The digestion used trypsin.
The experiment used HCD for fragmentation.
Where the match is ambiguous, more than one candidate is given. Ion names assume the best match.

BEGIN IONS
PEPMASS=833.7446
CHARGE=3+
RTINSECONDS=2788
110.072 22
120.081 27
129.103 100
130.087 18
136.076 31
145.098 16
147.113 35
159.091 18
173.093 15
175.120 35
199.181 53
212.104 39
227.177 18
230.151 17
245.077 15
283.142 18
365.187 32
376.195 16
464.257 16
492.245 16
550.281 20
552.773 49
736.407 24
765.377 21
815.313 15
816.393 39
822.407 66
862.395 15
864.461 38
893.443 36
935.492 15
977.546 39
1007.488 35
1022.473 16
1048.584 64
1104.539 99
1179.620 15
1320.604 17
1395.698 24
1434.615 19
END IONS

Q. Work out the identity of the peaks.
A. 147.113: y1; 365.187: y3; 464.257: y4; 765.377: y7; 822.407: y8; 893.443: y9; 1007.488: y10; 1104.539: y11; 552.773: y11²⁺; 1320.604: y13; 227.177: b2; 736.407: b7; 864.461: b9; 977.546: b10; 1048.584: b11; 1179.620: b12; 1395.698: b14; 129.103: y1-H2O; 130.087: y1-NH3; 199.181: a2; 212.104: int. PN; 283.142: int. PNA; 110.072: immonium H

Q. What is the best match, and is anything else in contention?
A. LISGEHVGALAMSEPNAGSDVVSMK
Conf.: probable
Other candidates: none

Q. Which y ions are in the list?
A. y1, y3, y4, y7, y8, y9, y10, y11 and y13.

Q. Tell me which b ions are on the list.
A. b2, b7, b9, b10, b11, b12 and b14.

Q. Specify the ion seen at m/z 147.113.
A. m/z 147.113 is assigned as y1, that is, the last residue (K), charge 1+.